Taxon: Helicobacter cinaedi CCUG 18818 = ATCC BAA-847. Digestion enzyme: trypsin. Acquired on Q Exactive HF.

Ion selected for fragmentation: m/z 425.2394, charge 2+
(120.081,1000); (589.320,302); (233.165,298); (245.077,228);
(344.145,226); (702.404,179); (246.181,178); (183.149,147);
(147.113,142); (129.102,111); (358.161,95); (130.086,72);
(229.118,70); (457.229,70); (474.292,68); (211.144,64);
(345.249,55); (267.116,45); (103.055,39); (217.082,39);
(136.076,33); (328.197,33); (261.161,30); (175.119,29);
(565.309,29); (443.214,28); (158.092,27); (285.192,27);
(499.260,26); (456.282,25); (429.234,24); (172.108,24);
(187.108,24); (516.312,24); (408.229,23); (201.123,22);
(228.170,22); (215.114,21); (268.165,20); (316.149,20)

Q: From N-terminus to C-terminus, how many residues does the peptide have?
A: Residue count: 7.

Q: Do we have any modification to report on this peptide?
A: The answer is no.

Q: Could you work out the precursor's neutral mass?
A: (m/z − 1.00728) × 2 = 848.464 Da.

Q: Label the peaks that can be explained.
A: y1 (147.11) | y2 (246.18) | y3 (345.25) | y4 (474.29) | y5 (589.32) | y6 (702.40) | b2 (261.16) | y1-H2O (129.10) | y1-NH3 (130.09) | y2-H2O (228.17) | y4-H2O (456.28) | a2 (233.17) | internal LD-CO (201.12) | internal DE-CO (217.08) | internal LD (229.12) | internal DE (245.08) | internal DEV (344.15) | internal LDE (358.16) | internal DEVV (443.21) | internal LDEV (457.23) | immonium F (120.08)

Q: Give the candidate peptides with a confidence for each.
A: FLDEVVK [0.99]

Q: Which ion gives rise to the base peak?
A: m/z 120.081 is identified as immonium F, representing the immonium ion of phenylalanine.